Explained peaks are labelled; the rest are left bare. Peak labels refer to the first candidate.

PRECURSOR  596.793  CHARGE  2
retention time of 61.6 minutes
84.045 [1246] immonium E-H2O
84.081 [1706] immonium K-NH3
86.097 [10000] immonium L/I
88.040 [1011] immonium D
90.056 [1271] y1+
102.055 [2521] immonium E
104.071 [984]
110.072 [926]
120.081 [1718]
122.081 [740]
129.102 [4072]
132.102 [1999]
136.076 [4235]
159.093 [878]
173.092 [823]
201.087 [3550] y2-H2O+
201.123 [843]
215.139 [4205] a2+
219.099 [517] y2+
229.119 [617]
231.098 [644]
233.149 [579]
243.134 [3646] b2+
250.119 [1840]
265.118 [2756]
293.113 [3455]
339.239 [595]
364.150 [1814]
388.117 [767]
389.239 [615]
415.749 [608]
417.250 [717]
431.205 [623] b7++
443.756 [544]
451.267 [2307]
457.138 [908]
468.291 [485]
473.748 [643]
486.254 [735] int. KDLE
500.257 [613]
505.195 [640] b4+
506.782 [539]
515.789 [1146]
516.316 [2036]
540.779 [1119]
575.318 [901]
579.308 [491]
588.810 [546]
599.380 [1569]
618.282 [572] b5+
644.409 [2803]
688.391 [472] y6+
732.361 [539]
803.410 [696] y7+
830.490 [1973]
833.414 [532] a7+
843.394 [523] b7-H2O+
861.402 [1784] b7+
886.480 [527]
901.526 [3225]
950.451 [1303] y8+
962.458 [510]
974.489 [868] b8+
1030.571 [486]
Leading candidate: LEM[Oxidation]DLKDLEA
Probability correct: 99%
Other possibilities: none found
Modifications: oxidation on M3
Formula: C50H85N11O20S
Theoretical neutral mass: 1191.5693 Da
Explained intensity: 41%
Protein: Myosin-9 (MYH9, P35579)
Protein positions: 1615-1624
Protein's organism: Homo sapiens
Measured neutral mass: 1191.571 Da
Residues the ladder does not order: L1-E2, K6-D7
Further peaks fit a co-eluting peptide: YEAWKVREL (2+), giving 132.102 -> y1+, 293.113 -> b2+, 364.150 -> b3+, 516.316 -> y4+, 644.409 -> y5+, 830.490 -> y6+, 901.526 -> y7+, 1030.571 -> y8+

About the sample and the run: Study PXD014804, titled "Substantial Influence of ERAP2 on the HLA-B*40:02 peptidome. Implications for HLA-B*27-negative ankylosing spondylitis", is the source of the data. The sample under study is from Homo sapiens. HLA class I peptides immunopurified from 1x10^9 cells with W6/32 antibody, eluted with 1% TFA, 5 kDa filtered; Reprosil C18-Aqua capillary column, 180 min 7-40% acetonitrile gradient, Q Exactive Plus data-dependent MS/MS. Recorded for this sample: strain: HMy2.C1R transfected with HLA-B*40:02; material: B lymphoblastoid cells; extract: HLA class I-bound peptides (W6/32 immunoaffinity, acid elution). Enzyme field: none; sample not digested. Fragmented by HCD.